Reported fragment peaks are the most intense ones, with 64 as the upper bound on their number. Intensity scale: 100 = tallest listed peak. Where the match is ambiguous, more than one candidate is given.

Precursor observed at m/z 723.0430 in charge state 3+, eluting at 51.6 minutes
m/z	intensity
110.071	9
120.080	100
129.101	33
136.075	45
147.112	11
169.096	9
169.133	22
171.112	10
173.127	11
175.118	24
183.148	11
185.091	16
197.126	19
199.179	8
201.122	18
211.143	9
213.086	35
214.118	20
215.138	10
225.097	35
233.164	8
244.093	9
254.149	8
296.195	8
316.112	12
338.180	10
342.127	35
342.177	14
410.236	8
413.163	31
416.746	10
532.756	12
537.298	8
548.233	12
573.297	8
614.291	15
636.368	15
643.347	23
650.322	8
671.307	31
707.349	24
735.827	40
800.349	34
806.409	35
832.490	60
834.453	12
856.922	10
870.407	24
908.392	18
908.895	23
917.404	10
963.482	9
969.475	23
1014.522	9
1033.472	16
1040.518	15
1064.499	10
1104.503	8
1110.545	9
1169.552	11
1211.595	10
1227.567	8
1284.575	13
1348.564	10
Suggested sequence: VNQIGTLTETFEAIEM[+15.9949]AKR, 0.99
Formula: C93H155N25O32S; Calculated mass: 2166.0991 Da; Share of listed intensity explained: 20%; Bond coverage: 9 of 18; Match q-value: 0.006; Precursor neutral mass: 2166.107 Da
What each peak is: immonium F 120.08 | y1 175.12 | b2 214.12 | b3 342.18 | y5 650.32 | y7 834.45 | y15 2+ 856.92 | y8 963.48 | b10-NH3 1040.52 | y9 1110.55 | y10 1211.60

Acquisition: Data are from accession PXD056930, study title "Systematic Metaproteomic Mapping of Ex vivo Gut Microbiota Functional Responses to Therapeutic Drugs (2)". Proteolysis: trypsin. Setup: Orbitrap Exploris 480, HCD.